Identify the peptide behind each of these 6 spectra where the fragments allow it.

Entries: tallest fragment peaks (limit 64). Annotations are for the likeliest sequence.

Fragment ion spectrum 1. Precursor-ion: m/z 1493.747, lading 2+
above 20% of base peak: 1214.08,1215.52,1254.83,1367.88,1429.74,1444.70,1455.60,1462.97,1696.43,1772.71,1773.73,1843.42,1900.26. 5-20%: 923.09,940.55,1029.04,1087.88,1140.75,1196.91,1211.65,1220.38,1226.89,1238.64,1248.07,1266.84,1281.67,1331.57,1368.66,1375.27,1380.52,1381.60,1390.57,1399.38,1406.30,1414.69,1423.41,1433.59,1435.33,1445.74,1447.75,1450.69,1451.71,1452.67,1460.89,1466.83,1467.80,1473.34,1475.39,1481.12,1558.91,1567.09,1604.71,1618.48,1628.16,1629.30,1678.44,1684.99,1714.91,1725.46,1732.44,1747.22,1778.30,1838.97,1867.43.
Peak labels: 940.55 is y8 | 1140.75 is y10 +SL | 1254.83 is y11 +N | 1367.88 is y12 +L | 1481.12 is y13 +I | 1628.16 is y14 +F | 1900.26 is y17 +GSQ | 1087.88 is b10 | 1629.30 is y14 M+1
Sequence: NSIIIMTSNIGSQFILNSLEAGESYER (prob. 90%)
Order not fixed by the main ion series: N1-I10, G11-Q13, S18-L19, E20-R27

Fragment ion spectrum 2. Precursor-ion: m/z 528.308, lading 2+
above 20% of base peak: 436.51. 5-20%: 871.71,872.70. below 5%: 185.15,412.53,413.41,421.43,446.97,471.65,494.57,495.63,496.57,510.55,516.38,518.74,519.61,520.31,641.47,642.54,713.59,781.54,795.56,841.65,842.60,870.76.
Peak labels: 871.71 is y9 | 436.51 is y9(2+) | 872.70 is y9 M+1
Sequence: LAPDAVVVGSK (prob. 60%)

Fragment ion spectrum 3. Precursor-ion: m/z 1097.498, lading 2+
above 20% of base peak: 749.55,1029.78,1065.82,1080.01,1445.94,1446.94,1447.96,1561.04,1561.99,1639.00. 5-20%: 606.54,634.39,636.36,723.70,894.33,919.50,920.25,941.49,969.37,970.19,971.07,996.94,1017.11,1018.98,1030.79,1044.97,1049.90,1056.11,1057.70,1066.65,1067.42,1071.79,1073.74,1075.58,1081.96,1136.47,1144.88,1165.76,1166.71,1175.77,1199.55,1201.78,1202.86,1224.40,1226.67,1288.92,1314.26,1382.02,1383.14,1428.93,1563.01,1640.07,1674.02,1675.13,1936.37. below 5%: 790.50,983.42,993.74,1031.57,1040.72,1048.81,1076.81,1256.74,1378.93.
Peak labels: 1029.78 is y9 | 1144.88 is y10 +D | 1201.78 is y11 +G | 1445.94 is y13 +PM(+15.99) | 723.70 is y13(2+) | 1561.04 is y14 +D | 1674.02 is y15 +L | 894.33 is y16(2+) +L | 634.39 is b5 | 749.55 is b6 +D | 993.74 is b8 +PM(+15.99) | 1165.76 is b10 +GD | 1428.93 is y13-NH3 | 606.54 is a5 | 1030.79 is y9 M+1 | 1166.71 is b10 M+1 | 1202.86 is y11 M+1 | 1446.94 is y13 M+1 | 1561.99 is y14 M+1 | 1675.13 is y15 M+1
Sequence: YEDLLDPM(+15.99)GDPDLEEALSR (prob. 90%)
Order not fixed by the main ion series: Y1-D3, P7-M8, P11-R19

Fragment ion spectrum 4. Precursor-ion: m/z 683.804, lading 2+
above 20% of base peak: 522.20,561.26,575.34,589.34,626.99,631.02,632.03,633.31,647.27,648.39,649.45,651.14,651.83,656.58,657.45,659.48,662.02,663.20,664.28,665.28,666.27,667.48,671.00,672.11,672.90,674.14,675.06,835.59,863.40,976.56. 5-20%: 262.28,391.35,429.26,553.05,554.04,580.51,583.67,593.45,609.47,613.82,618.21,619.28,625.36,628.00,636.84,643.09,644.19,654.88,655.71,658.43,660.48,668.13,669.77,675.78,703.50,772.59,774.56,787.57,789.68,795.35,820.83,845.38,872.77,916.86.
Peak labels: 391.35 is y3 +DEK | 575.34 is y5 +AL | 703.50 is y6 +Q | 774.56 is y7 +A | 589.34 is y11(2+) | 522.20 is b4 | 863.40 is b8 | 976.56 is b9 +L | 647.27 is b6-NH3 | 845.38 is y8 or b8-H2O | 675.06 is p-H2O(2+)
Sequence: (+42.01)-M(+15.99)M(+15.99)NAAAQALDEK (prob. 99%)
Order not fixed by the main ion series: M2-A4, D10-K12

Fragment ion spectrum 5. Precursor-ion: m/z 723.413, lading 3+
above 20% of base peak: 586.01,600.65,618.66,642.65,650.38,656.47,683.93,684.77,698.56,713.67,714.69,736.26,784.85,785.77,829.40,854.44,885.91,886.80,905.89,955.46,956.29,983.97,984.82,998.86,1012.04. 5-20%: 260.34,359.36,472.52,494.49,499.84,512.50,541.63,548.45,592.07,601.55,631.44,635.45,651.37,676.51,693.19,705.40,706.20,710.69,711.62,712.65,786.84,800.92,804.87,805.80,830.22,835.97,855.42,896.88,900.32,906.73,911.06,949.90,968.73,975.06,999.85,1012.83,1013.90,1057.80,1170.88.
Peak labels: 260.34 is y2 +LK | 359.36 is y3 +V | 472.52 is y4 +L | 600.65 is y5 +Q | 713.67 is y6 +L | 784.85 is y7 +A | 998.86 is y9 +LT | 736.26 is y13(2+) | 800.92 is y14(2+) +E | 829.40 is y15(2+) +G | 983.97 is y18(2+) +PVL | 512.50 is b5 | 698.56 is b7 +GE | 1057.80 is b10 +PM(+15.99)D | 1170.88 is b11 +I | 586.01 is b11(2+) | 642.65 is b12(2+) +L | 693.19 is b13(2+) +T | 905.89 is b17(2+) | 955.46 is b18(2+) +V | 1012.04 is b19(2+) +L | 494.49 is b5-H2O | 896.88 is b17-H2O(2+) | 885.91 is y16(2+) or y8 | 601.55 is y5 M+1 | 714.69 is y6 M+1 | 999.85 is y9 M+1
Sequence: TTPVLGEPM(+15.99)DILTALQLVLK (prob. 99%)
Order not fixed by the main ion series: P3-L5, P8-D10

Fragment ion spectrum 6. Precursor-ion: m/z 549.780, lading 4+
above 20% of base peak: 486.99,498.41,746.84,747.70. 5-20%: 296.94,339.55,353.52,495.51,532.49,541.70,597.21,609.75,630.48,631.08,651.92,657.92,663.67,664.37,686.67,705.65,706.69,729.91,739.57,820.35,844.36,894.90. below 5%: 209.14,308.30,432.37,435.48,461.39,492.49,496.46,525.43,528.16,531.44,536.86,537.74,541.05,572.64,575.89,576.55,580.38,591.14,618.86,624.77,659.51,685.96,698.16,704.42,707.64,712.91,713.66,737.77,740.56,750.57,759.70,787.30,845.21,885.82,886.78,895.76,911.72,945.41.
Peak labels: 575.89 is y9(2+) | 685.96 is y11(2+) +GY | 486.99 is y12(3+) +S | 844.36 is y14(2+) +ND | 894.90 is y15(2+) +T | 630.48 is y16(3+) +T | 663.67 is y17(3+) +V | 209.14 is b2 +AH | 308.30 is b3 +V | 739.57 is b7 | 712.91 is b13(2+) | 740.56 is b7 M+1
Sequence: AHVTTNDSGYHQLISHFLR (prob. 99%)
Order not fixed by the main ion series: A1-H2, N6-D7, G9-Y10, H11-L13, I14-R19

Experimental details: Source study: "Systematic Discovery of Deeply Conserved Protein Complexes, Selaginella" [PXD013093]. Taxonomy: Selaginella moellendorffii. Protease: trypsin. Recorded on Orbitrap Fusion Lumos. Fragment m/z values are accurate only to about 0.5.